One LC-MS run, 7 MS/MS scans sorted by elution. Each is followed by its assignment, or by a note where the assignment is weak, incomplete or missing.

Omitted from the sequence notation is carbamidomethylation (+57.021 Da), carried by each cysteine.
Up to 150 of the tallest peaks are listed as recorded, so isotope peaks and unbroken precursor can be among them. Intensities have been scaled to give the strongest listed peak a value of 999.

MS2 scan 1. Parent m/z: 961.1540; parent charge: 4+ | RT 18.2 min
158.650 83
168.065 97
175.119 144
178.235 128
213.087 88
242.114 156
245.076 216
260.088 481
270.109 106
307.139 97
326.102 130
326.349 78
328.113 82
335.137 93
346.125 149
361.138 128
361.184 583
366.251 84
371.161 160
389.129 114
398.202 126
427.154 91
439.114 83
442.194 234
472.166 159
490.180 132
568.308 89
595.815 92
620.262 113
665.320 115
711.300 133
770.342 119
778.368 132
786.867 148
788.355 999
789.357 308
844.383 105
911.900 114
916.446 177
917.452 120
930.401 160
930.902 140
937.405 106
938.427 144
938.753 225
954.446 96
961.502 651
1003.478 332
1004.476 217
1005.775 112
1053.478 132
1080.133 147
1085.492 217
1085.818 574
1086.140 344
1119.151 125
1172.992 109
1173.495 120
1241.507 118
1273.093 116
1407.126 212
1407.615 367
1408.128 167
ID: SGDETPGSEAPGDKAVEEQGDDQDS(+79.97)EKSKPAGSDGER (85%)
Matched intensity: 52%
Order not shown by the fragments: S1-D3, P6-K27, P30-A31, G32-D34, G35-E36
Labelled peaks: y1 175.119 | y3 361.184 | y6 620.262 | y8 788.355 | y9 916.446 | y10 1003.478 | b3 260.088 | b4 389.129 | b5 490.180 | y8-H2O 770.342 | y13-H3PO4(2+) 665.320 | y15-H3PO4(2+) 786.867 | y16-H3PO4(2+) 844.383 | y18-H3PO4(2+) 930.401 | y27-H3PO4(2+) 1407.126 | b5-H2O 472.166 | int. PGS 242.114 | int. DE 245.076 | int. PGD 270.109 | int. DET-H2O 328.113 | int. DET 346.125 | int. PGDK 398.202 | int. PGSEA 442.194 | int. PGDKAV 568.308 | y8 iso1 789.357 | y9 iso1 917.452 | y18-H3PO4(2+) iso1 930.902 | y10 iso1 1004.476

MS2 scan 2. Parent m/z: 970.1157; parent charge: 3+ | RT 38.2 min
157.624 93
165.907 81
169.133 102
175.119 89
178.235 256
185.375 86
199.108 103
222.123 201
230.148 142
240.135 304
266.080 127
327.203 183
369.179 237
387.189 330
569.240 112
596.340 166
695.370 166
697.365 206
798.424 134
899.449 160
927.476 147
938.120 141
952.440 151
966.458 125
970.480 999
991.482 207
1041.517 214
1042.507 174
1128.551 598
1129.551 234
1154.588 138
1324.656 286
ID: EKEPTKPLES(+79.97)PTS(+79.97)PVSNETTSSFKK (70%); or EKEPT(+79.97)KPLESPTS(+79.97)PVSNETTSSFKK (5%); or EKEPTKPLESPT(+79.97)S(+79.97)PVSNETTSSFKK (5%)
Labelled peaks (best match): y5 596.340 | y7 798.424 | y8 927.476 | y9 1041.517 | y10 1128.551 | b3 387.189 | b2-H2O 240.135 | b3-H2O 369.179 | b6-H2O 695.370 | a2 230.148 | int. PT 199.108 | int. PTK 327.203 | y10 iso1 1129.551

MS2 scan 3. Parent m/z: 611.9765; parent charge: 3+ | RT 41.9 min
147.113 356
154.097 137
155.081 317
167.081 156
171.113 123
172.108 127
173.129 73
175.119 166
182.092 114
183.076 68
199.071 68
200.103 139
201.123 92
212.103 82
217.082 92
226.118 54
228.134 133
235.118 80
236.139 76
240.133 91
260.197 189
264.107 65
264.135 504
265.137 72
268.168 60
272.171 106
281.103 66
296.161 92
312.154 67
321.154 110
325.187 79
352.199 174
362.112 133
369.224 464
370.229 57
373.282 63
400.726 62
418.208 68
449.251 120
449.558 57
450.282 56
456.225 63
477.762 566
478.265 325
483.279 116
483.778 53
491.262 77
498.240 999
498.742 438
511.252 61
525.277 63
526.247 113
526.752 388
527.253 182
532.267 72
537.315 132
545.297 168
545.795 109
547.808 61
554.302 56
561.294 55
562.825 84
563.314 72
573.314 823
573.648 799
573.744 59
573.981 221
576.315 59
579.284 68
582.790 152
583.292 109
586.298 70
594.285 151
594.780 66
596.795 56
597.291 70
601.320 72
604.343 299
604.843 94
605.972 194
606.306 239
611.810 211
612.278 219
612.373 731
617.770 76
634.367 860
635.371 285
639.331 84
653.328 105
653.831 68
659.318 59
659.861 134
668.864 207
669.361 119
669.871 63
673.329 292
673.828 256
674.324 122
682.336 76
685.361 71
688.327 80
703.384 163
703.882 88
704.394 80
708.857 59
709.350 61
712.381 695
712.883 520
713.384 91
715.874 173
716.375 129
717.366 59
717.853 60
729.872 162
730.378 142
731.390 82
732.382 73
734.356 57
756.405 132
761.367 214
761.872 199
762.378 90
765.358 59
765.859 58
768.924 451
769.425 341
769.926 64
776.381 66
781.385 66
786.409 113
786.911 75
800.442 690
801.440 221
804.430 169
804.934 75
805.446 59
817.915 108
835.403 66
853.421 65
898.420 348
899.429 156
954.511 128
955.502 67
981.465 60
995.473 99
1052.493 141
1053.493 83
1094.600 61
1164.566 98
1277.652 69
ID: QALSEIETRHS(+79.97)EIIK (70%); or QALSEIET(+79.97)RHSEIIK (30%)
Labelled peaks (best match): y1 147.113 | y2 260.197 | y3 373.282 | y8(2+) 532.267 | y9(2+) 596.795 | y10(2+) 653.328 | y11(2+) 717.853 | y12(2+) 761.367 | y13(2+) 817.915 | y14(2+) 853.421 | b2 200.103 | y8-H3PO4(2+) 483.279 | y9-H3PO4 1094.600 | y9-H3PO4(2+) 547.808 | y10-H3PO4(2+) 604.343 | y11-H3PO4(2+) 668.864 | y11-H2O(2+) 708.857 | y11-NH3(2+) 709.350 | y12-H3PO4(2+) 712.381 | y13-H3PO4(2+) 768.924 | y14-H3PO4(2+) 804.430 | b2-H2O 182.092 | b2-NH3 183.076 | b3-NH3 296.161 | b5-H2O 511.252 | b12-H3PO4(2+) 682.336 | b14-H2O(2+) 835.403 | a2 172.108 | precursor-H2O(3+) 605.972 | precursor-NH3(3+) 606.306 | y8-H3PO4(2+) iso1 483.778 | y10-H3PO4(2+) iso1 604.843 | y10(2+) iso1 653.831 | y11-H3PO4(2+) iso1 669.361 | y12-H3PO4(2+) iso1 712.883 | y12-H3PO4(2+) iso2 713.384 | y12(2+) iso1 761.872 | y12(2+) iso2 762.378 | y13-H3PO4(2+) iso1 769.425 | y13-H3PO4(2+) iso2 769.926 | y14-H3PO4(2+) iso1 804.934

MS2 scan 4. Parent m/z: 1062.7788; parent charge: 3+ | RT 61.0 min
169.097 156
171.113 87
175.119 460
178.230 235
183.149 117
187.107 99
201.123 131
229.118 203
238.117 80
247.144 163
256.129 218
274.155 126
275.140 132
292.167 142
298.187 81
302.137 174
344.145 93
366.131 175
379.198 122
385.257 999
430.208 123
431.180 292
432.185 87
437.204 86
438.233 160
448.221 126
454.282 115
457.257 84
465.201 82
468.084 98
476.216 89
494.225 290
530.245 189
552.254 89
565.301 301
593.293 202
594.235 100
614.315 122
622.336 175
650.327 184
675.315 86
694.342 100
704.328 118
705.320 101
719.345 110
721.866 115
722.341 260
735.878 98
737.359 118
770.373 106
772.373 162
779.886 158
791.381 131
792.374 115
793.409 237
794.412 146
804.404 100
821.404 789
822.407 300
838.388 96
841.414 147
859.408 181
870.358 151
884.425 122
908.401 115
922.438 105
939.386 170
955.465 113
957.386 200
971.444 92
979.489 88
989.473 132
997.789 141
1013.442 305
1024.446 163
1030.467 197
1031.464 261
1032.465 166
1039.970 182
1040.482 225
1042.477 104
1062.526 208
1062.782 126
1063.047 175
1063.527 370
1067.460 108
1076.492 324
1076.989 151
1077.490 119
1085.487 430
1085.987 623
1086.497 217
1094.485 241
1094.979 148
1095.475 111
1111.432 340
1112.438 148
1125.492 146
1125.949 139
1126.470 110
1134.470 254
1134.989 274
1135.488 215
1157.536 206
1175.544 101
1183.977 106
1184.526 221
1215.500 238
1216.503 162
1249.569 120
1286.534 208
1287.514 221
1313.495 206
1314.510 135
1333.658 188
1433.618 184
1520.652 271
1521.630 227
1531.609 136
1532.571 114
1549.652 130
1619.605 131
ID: KYSDVEVPASVTGHSFAS(+79.97)DGDSGTCS(+79.97)PLR (60%); or KYSDVEVPASVTGHS(+79.97)FASDGDSGTCS(+79.97)PLR (30%); or KYSDVEVPASVTGHSFASDGDS(+79.97)GTCS(+79.97)PLR (5%)
Labelled peaks (best match): y1 175.119 | y3 385.257 | y4 552.254 | y7 870.358 | y8 957.386 | b2 292.167 | b3 379.198 | b4 494.225 | b5 593.293 | b6 722.341 | b7 821.404 | b13 1333.658 | y4-H3PO4 454.282 | y7-H3PO4 772.373 | y8-H3PO4 859.408 | y8-H3PO4(2+) 430.208 | y10-H3PO4 1031.464 | y10-H2O 1111.432 | y12-H3PO4 1313.495 | y22-H3PO4(2+) 1134.470 | b2-H2O 274.155 | b2-NH3 275.140 | b4-H2O 476.216 | b6-H2O 704.328 | b15-H2O(2+) 770.373 | a5 565.301 | a6 694.342 | a7 793.409 | precursor(3+) 1062.782 | int. PAS-H2O 238.117 | int. PAS 256.129 | int. SDV 302.137 | int. DVE 344.145 | int. YSD 366.131 | int. SDVE 431.180 | int. YSDV 465.201 | int. SDVE iso1 432.185 | a7 iso1 794.412 | b7 iso1 822.407 | y10-H3PO4 iso1 1032.465 | y10-H2O iso1 1112.438

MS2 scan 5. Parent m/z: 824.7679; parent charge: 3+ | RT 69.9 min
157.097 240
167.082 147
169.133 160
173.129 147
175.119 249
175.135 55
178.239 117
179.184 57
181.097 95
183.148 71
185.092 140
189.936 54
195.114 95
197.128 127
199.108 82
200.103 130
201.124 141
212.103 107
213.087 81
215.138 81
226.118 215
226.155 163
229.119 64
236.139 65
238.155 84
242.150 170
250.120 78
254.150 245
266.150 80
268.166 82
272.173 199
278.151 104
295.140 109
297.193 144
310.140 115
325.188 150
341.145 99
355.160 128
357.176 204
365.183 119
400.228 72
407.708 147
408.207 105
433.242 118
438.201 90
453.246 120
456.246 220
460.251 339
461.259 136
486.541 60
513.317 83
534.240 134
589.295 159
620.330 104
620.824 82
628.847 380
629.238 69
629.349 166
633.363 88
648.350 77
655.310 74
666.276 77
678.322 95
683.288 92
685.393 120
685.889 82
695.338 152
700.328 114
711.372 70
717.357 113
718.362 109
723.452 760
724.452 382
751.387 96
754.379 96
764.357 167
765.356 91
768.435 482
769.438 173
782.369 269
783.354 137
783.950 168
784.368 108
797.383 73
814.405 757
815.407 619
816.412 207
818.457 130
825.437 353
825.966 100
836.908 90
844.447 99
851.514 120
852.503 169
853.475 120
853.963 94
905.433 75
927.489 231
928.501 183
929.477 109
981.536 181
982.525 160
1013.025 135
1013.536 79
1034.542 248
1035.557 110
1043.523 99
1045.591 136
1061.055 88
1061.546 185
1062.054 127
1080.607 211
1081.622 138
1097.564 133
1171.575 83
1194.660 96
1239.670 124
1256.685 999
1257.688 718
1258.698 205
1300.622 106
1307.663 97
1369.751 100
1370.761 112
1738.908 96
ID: GPVAQLSSS(+79.97)PVLPNGHQPLLQPR (60%); or GPVAQLS(+79.97)SSPVLPNGHQPLLQPR (20%); or GPVAQLSS(+79.97)SPVLPNGHQPLLQPR (15%)
Labelled peaks (best match): y1 175.119 | y2 272.173 | y3 400.228 | y4 513.317 | y6 723.452 | y7 851.514 | y9 1045.591 | y11 1256.685 | y11(2+) 628.847 | y12(2+) 685.393 | b3 254.150 | b4 325.188 | b5 453.246 | y11-NH3 1239.670 | y11-NH3(2+) 620.330 | b3-H2O 236.139 | a3 226.155 | a4 297.193 | int. PVA 268.166 | int. PNGHQ 534.240 | y11(2+) iso1 629.349 | y12(2+) iso1 685.889 | y6 iso1 724.452 | y11 iso1 1257.688 | y11 iso2 1258.698

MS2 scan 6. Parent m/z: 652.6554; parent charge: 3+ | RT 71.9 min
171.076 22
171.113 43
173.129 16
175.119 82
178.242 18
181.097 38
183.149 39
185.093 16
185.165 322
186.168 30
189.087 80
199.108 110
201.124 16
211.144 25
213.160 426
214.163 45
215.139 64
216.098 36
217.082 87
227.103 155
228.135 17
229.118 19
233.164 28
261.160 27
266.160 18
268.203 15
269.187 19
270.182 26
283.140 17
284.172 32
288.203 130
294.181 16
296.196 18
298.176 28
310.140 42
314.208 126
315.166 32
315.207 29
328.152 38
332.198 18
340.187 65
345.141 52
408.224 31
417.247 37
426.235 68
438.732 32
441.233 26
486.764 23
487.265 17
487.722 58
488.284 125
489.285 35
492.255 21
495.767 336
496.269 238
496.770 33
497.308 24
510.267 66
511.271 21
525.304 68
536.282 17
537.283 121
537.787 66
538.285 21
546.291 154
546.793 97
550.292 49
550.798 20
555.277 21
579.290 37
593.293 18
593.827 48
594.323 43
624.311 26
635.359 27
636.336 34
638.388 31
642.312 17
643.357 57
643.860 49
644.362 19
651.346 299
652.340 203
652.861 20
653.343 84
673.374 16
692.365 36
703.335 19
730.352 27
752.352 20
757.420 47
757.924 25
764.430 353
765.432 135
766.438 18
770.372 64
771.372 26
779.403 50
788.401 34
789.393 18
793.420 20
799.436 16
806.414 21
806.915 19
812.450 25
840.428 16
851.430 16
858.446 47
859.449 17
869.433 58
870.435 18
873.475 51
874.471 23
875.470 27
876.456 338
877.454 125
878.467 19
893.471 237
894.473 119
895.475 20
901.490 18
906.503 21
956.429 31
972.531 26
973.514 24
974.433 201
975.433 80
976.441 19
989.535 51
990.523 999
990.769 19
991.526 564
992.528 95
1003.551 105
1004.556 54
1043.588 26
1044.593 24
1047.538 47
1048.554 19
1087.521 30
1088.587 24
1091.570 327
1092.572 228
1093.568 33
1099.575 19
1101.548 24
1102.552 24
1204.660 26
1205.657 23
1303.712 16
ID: SEQPLSQVLPSLS(+79.97)PEHK (95%)
Matched intensity: 17%
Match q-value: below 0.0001
Order not shown by the fragments: S1-E2, P4-L5, P10-S13, P14-E15, H16-K17
Labelled peaks: y2 284.172 | y4 510.267 | y8 974.433 | y8(2+) 487.722 | y9 1087.521 | y14(2+) 806.414 | b2 217.082 | b3 345.141 | b5 555.277 | b6 642.312 | b7 770.372 | b8 869.433 | y2-H2O 266.160 | y4-H2O 492.255 | y5-H3PO4 579.290 | y6-H3PO4 692.365 | y7-H3PO4 779.403 | y8-H3PO4 876.456 | y8-H2O 956.429 | y8-H3PO4(2+) 438.732 | y9-H3PO4 989.535 | y12-H3PO4 1303.712 | y14-H3PO4(2+) 757.420 | b7-H2O 752.352 | b8-H2O 851.430 | a2 189.087 | y4 iso1 511.271 | y14-H3PO4(2+) iso1 757.924 | b7 iso1 771.372 | y14(2+) iso1 806.915 | b8 iso1 870.435 | y8-H3PO4 iso1 877.454 | y8 iso1 975.433 | y8 iso2 976.441
Looks chimeric with: VLTPELYAELR (2+), giving y1 175.119 | b2 213.160 | y2 288.203 | b3 314.208 | y3 417.247 | y4 488.284 | y5 651.346 | y6 764.430 | y7 893.471 | y8 990.523 | y9 1091.570 | y10 1204.660

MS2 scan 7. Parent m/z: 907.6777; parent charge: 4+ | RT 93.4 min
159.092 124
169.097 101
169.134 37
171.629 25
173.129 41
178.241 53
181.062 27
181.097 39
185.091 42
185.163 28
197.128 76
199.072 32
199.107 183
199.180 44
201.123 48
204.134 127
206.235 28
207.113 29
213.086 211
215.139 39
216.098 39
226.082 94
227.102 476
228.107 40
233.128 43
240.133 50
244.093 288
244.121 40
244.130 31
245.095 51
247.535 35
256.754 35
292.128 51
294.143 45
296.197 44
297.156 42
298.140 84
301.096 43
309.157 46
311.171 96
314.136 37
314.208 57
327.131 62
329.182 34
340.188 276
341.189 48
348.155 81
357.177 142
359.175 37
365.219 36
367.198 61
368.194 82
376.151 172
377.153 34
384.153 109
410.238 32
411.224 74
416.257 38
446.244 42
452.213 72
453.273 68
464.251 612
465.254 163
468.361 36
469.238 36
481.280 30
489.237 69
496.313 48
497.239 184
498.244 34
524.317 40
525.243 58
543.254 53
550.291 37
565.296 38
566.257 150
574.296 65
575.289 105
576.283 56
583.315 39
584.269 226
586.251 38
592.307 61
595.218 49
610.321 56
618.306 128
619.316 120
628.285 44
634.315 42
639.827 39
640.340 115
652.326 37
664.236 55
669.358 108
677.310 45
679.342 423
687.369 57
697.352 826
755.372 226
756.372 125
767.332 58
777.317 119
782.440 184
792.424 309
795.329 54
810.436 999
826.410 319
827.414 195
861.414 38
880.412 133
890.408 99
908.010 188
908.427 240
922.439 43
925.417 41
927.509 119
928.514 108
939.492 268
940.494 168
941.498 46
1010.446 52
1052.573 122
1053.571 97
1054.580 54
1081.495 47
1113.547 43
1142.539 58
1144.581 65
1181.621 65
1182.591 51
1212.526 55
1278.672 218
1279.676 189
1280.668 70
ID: ENIWDGVTTKTFCGT(+79.97)PDYIAPEIIAYQPYGK (30%); or ENIWDGVTTKTFCGTPDY(+79.97)IAPEIIAYQPYGK (25%); or ENIWDGVT(+79.97)TKTFCGTPDYIAPEIIAYQPYGK (15%); or ENIWDGVTTKT(+79.97)FCGTPDYIAPEIIAYQPYGK (10%)
Labelled peaks (best match): y2 204.134 | y3 367.198 | y4 464.251 | y5 592.307 | y6 755.372 | y7 826.410 | y8 939.492 | y9 1052.573 | y10 1181.621 | y11 1278.672 | b2 244.093 | b3 357.177 | b4 543.254 | b2-H2O 226.082 | b4-H2O 525.243 | a2 216.098 | a3 329.182 | int. APE 298.140 | int. PEI 340.188 | int. PDY 376.151 | int. IAPE 411.224 | int. PEII 453.273 | int. PDYI 489.237 | int. PEIIAY 687.369 | W immonium 159.092 | b2 iso1 245.095 | int. PEI iso1 341.189 | int. PDY iso1 377.153 | y4 iso1 465.254 | y6 iso1 756.372 | y7 iso1 827.414 | y8 iso1 940.494 | y8 iso2 941.498 | y9 iso1 1053.571 | y9 iso2 1054.580 | y11 iso1 1279.676 | y11 iso2 1280.668

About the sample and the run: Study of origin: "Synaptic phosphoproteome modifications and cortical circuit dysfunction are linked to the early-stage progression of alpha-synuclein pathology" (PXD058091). The specimen is from Mus musculus. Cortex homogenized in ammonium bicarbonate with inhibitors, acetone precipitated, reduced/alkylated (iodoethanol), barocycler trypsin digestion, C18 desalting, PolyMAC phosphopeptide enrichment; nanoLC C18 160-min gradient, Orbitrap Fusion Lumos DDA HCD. Recorded for this sample: strain: C57; material: sensorimotor cortex homogenate; treatment: alpha-synuclein preformed fibrils; time: 3 months post-injection; extract: phosphopeptide enrichment (PolyMAC). The proteins were cleaved with trypsin. The instrument in this experiment was Orbitrap Fusion Lumos; ions were fragmented by HCD.